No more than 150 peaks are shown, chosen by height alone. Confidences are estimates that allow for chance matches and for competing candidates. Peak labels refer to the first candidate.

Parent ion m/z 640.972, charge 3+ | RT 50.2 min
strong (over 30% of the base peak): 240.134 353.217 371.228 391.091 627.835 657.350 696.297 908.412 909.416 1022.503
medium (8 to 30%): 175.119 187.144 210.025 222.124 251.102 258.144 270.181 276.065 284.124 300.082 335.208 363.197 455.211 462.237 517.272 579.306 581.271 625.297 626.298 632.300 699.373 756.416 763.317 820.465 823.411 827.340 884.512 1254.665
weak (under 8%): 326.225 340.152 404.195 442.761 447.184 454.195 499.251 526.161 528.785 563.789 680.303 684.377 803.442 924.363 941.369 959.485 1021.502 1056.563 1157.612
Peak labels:
- 404.195: y3 +PC[+57.0215]K
- 657.350: y5 +PR
- 756.416: y6 +V
- 884.512: y7 +K
- 442.761: y7 2+
- 1056.563: y9 +GN[+0.9840]
- 528.785: y9 2+
- 1157.612: y10 +T
- 579.306: y10 2+
- 1254.665: y11 +P
- 627.835: y11 2+
- 684.377: y12 2+ +L
- 276.065: b2 +DC[+57.0215]
- 391.091: b3 +D
- 499.251: PTGN[+0.9840]K internal
Top hit: DC[+57.0215]DYLPTGN[+0.9840]KVPRPC[+57.0215]K
Assignment confidence: 98%
Mods: carbamidomethylation on C2, deamidation on N9 and carbamidomethylation on C15 | Residues whose order the peaks leave open: D1-C2, G8-N9, P12-R13, P14-K16

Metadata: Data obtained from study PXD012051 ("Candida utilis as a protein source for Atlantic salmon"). The origin of the sample is Salmo salar. Experimental condition: material: blood plasma. Enzyme: trypsin. Instrument used: Q Exactive.